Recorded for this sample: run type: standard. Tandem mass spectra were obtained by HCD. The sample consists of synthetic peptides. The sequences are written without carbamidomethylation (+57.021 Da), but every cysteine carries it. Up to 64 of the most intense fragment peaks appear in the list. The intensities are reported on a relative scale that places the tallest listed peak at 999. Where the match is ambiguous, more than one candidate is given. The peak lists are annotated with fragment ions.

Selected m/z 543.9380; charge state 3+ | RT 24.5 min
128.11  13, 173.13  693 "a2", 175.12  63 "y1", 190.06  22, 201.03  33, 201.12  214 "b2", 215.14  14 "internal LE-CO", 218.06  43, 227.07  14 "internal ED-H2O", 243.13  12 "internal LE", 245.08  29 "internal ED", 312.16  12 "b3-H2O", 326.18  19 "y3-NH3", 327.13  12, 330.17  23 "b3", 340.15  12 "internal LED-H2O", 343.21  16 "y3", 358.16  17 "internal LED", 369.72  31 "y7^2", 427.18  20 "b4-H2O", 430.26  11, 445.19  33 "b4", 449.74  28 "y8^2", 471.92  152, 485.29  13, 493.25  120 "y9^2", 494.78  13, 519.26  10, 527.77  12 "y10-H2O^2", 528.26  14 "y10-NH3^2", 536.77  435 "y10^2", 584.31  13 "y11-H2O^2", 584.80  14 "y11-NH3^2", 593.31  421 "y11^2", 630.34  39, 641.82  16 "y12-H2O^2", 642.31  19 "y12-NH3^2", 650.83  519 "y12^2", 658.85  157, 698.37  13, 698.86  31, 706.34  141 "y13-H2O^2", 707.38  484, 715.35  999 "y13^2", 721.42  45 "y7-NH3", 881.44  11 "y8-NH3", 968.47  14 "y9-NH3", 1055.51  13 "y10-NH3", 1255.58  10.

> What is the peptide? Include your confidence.
SLEDLSSCPRAAPAR
Assignment confidence: high, 99%
Other contenders: none in contention

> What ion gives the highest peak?
The ion y13^2 gives the peak at m/z 715.35; it corresponds to the last 13 residues (EDLSSCPRAAPAR), charge 2+.